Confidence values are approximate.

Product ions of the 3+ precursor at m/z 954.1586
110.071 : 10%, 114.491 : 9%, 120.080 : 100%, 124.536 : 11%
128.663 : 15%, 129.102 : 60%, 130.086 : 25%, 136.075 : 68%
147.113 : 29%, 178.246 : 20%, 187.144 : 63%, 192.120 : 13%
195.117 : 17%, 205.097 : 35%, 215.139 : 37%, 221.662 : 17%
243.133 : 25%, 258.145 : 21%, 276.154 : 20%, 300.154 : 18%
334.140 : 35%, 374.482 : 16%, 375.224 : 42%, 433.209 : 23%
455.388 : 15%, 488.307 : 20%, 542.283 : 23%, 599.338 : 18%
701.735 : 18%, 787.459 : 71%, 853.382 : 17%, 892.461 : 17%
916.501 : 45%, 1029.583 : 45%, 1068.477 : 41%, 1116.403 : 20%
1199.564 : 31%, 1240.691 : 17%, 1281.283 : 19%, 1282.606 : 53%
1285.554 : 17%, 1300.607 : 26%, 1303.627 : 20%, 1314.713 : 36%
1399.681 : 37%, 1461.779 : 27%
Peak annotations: 147.113 is y1, 276.154 is y2, 375.224 is y3, 488.307 is y4, 787.459 is y7, 916.501 is y8, 1029.583 is y9, 1314.713 is y12, 1461.779 is y13, 215.139 is b2, 892.461 is b9, 1199.564 is b12, 1300.607 is b13, 1399.681 is b14, 129.102 is y1-H2O, 130.086 is y1-NH3, 258.145 is y2-H2O, 599.338 is y5-H2O, 1282.606 is b13-H2O, 187.144 is a2, 205.097 is internal-FG, 243.133 is internal-LE, 300.154 is internal-LEG, 334.140 is internal-FGE, 433.209 is internal-VFGE, 110.071 is imm(H), 120.080 is imm(F), 136.075 is imm(Y)
Peptide: TLGGTPHLDGSYTVFGEVLEGLEIVEK
P(correct): 99%
Modifications: none | Molecular formula: C129H202N30O43 | Theoretical neutral mass: 2859.4542 Da | Intensity explained: 76% | Bond coverage: 13 of 26 | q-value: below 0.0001

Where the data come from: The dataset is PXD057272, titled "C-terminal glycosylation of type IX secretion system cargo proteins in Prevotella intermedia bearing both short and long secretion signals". The biological material was derived from Prevotella intermedia ATCC 25611 = DSM 20706. Conditions of this sample: strain: ATCC 25611; medium: brain-heart infusion and tryptic soy broth with hemin, vitamin K and cysteine; time: 24 h growth. The sample was digested using trypsin. Tandem mass spectra were obtained on Orbitrap Fusion Lumos.